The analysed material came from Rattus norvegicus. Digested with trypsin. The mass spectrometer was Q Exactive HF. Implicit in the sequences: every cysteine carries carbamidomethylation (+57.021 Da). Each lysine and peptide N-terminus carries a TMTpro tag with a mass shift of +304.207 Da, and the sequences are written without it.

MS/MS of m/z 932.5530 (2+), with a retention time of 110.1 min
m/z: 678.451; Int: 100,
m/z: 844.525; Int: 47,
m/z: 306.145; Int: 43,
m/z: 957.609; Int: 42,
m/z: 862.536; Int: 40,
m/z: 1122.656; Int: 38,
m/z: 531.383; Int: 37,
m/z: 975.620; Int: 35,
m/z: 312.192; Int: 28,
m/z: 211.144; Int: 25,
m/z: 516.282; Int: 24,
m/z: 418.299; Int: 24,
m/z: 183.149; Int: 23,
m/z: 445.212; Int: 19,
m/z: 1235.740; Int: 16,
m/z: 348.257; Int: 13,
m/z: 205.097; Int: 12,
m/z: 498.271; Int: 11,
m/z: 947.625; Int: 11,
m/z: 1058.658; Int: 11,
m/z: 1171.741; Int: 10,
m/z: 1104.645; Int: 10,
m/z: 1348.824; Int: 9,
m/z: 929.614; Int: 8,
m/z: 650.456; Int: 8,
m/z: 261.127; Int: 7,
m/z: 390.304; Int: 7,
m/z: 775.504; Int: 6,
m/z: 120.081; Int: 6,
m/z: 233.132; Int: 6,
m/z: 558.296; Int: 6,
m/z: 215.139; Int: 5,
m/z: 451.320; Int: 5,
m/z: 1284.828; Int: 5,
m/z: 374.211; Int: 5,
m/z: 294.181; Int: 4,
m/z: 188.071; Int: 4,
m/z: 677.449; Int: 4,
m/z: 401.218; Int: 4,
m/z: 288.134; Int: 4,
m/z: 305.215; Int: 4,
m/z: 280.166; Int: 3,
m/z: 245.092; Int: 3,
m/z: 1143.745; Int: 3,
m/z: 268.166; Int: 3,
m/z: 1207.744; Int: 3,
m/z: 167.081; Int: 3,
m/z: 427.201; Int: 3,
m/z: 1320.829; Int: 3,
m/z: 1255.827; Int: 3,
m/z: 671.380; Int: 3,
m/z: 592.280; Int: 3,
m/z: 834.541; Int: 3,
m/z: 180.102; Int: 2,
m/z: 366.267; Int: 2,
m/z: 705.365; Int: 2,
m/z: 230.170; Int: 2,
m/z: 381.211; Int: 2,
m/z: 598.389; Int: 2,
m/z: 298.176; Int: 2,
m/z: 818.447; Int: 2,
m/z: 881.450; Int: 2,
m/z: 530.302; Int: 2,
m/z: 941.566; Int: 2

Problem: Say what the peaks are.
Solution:
205.10 → y1 +W
306.15 → y2 +T
516.28 → y4 +PL
418.30 → b1 +I
531.38 → b2 +I
678.45 → b3 +F
775.50 → b4 +P
862.54 → b5 +S
975.62 → b6 +I
1122.66 → b7 +M(+15.99)
1235.74 → b8 +L
1348.82 → b9 +L
288.13 → y2-H2O
401.22 → y3-H2O
498.27 → y4-H2O
844.53 → b5-H2O
957.61 → b6-H2O
1058.66 → b7-CH4SO
1104.65 → b7-H2O
1171.74 → b8-CH4SO
1284.83 → b9-CH4SO
390.30 → a1
650.46 → a3
834.54 → a5
947.63 → a6
1207.74 → a8
1320.83 → a9
183.15 → internal-LP-CO
211.14 → internal-LP
215.14 → internal-LT
233.13 → internal-IM(+15.99)-CO
261.13 → internal-IM(+15.99)
280.17 → internal-PSI-H2O
294.18 → internal-PLT-H2O
298.18 → internal-PSI
312.19 → internal-PLT
374.21 → internal-IM(+15.99)L
445.21 → internal-PSIM(+15.99)
558.30 → internal-PSIM(+15.99)L
671.38 → internal-PSIM(+15.99)LL
120.08 → imm. F
305.22 → whole tag

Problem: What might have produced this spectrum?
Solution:
  IIFPSIM(+15.99)LLPLTW - very high

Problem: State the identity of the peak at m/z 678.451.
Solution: m/z 678.451 is b3: the first 3 residues (IIF), charge 1+.

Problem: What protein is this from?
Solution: NADH-ubiquinone oxidoreductase chain 4 (Mt-nd4, P05508), residues 4 to 16; number of other genes with the same peptide: 2.

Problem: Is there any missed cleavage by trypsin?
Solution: There are none.